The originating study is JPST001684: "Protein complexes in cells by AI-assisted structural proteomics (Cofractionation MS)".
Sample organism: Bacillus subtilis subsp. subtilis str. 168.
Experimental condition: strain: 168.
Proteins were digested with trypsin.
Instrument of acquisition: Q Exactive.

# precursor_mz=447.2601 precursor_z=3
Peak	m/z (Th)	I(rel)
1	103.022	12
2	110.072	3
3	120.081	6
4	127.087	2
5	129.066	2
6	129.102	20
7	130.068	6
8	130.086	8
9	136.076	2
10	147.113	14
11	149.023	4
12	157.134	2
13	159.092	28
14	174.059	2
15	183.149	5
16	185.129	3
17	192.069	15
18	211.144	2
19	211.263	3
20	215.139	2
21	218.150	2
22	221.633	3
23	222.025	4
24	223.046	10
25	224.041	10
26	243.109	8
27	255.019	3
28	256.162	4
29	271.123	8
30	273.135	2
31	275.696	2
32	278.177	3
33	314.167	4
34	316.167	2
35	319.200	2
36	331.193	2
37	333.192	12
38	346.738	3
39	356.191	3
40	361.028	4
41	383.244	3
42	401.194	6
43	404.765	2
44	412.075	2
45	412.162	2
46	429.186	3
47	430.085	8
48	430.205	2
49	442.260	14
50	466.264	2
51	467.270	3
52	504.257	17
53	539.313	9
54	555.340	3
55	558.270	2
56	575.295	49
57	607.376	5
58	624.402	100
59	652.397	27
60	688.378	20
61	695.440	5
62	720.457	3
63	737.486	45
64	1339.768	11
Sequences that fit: {"(+26)-MRKPIIAGNWK": 0.65, "something unlisted": 0.35}
Observed mass: 1338.758 Da
Ions assigned:
624.402	a5
575.295	y5
159.092	imm(W)
652.397	b5
129.102	y1-H2O
688.378	y6
504.257	y4
147.113	y1
442.260	b3
333.192	y2
1339.768	parent
539.313	b4
243.109	int AGN
130.086	y1-NH3
130.068	a1
314.167	b2
221.633	b3^2
383.244	b6^2
356.191	int IAGN
429.186	int AGNW
558.270	y5-NH3
316.167	y2-NH3
430.205	y3-NH3